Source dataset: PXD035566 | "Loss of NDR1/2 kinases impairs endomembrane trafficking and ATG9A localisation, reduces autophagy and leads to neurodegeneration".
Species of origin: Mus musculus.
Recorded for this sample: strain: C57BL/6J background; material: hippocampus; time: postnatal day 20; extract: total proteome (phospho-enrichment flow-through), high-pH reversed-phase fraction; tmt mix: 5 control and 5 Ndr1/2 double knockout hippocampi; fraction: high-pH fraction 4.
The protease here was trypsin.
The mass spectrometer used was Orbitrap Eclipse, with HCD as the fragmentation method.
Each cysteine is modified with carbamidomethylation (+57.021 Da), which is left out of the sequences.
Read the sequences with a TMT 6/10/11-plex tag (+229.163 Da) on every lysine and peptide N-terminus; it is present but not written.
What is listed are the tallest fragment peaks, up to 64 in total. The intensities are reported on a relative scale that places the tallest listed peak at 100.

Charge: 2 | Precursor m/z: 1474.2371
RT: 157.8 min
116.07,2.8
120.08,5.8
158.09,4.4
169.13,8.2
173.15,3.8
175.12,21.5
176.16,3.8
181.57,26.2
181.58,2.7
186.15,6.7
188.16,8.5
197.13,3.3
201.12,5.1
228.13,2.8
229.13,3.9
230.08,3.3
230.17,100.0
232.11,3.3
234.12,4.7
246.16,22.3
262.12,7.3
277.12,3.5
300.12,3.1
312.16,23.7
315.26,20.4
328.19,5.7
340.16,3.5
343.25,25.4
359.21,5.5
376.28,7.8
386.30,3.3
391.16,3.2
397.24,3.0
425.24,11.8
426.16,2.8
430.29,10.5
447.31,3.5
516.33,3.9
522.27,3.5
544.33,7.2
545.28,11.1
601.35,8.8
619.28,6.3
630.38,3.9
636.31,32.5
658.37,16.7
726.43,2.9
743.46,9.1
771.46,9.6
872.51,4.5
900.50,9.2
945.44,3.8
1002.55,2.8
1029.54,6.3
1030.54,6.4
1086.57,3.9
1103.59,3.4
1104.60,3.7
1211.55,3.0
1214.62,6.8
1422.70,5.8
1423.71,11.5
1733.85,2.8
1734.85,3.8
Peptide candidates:
* ISNGGLEEGQPVDLVLSCVDNFEAR	very strong, 99%
Mods: only the fixed ones | Chemical formula: C123[13C]4H204N33[15N]O44S | Monoisotopic mass: 2946.4596 Da | Mass error: +0.0 ppm | Explained intensity: 77% | Backbone bonds with an ion: 15 of 24 | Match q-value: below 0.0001 | From protein: Ubiquitin-like modifier-activating enzyme 5 (Uba5, Q8VE47) | Residues: 162-186
Assignments: {"y1 +R": 175.12, "y2 +A": 246.16, "y4 +FE": 522.27, "y5 +N": 636.31, "y12": 1422.70, "y15 +PVD": 1733.85, "b1 +I": 343.25, "b2 +S": 430.29, "b3 +N": 544.33, "b4 +G": 601.35, "b5 +G": 658.37, "b6 +L": 771.46, "b7 +E": 900.50, "b8 +E": 1029.54, "b9 +G": 1086.57, "b10 +Q": 1214.62, "y1-NH3": 158.09, "y2-NH3": 229.13, "y5-NH3": 619.28, "a1": 315.26, "a3": 516.33, "a5": 630.38, "a6": 743.46, "a7": 872.51, "int(PV-CO)": 169.13, "int(PV)": 197.13, "int(LS)": 201.12, "int(GGL)": 228.13, "int(DN)": 230.08, "int(NF-CO)": 234.12, "int(NF)": 262.12, "int(FE)": 277.12, "int(PVD)": 312.16, "int(VDL)": 328.19, "int(NFE)": 391.16, "int(PVDL)": 425.24, "immonium F": 120.08, "intact tag": 230.17, "b8 iso1": 1030.54, "y15 iso1": 1734.85}